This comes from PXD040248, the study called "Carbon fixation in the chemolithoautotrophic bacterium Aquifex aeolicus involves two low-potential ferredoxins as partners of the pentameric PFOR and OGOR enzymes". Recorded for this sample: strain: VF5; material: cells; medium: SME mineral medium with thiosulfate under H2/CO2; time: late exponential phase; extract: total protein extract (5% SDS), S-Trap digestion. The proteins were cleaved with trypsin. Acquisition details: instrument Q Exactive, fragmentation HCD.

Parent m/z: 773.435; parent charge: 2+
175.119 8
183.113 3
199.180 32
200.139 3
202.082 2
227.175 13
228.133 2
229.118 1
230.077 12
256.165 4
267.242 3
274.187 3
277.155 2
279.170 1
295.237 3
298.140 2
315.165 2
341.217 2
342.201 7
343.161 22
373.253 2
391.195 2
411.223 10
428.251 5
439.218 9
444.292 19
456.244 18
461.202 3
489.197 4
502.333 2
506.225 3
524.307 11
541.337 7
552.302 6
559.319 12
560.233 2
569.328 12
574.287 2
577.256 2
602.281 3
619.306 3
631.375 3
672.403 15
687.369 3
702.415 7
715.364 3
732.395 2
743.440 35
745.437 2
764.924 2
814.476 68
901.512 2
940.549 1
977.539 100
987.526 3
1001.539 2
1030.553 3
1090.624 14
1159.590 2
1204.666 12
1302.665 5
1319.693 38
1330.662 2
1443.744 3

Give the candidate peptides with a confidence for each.
LIDNLYAAIDAVVR (99%)

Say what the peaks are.
175.119 y(1)+ +R; 274.187 y(2)+ +V; 373.253 y(3)+ +V; 444.292 y(4)+ +A; 559.319 y(5)+ +D; 672.403 y(6)+ +I; 743.440 y(7)+ +A; 814.476 y(8)+ +A; 977.539 y(9)+ +Y; 1090.624 y(10)+ +L; 1204.666 y(11)+ +N; 1319.693 y(12)+ +D; 227.175 b(2)+ +LI; 342.201 b(3)+ +D; 456.244 b(4)+ +N; 569.328 b(5)+ +L; 732.395 b(6)+ +Y; 1302.665 y(12)-NH3+; 439.218 b(4)-NH3+; 552.302 b(5)-NH3+; 715.364 b(6)-NH3+; 199.180 a(2)+; 428.251 a(4)+; 541.337 a(5)+; 764.924 prec-NH3++; 200.139 int(NL-CO); 202.082 int(DN-CO); 228.133 int(NL); 229.118 int(ID); 230.077 int(DN); 256.165 int(AAI); 277.155 int(LY); 343.161 int(IDN); 391.195 int(NLY); 506.225 int(DNLY)

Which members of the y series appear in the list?
y1, y2, y3, y4, y5, y6, y7, y8, y9, y10, y11 and y12.

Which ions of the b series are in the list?
b2, b3, b4, b5 and b6.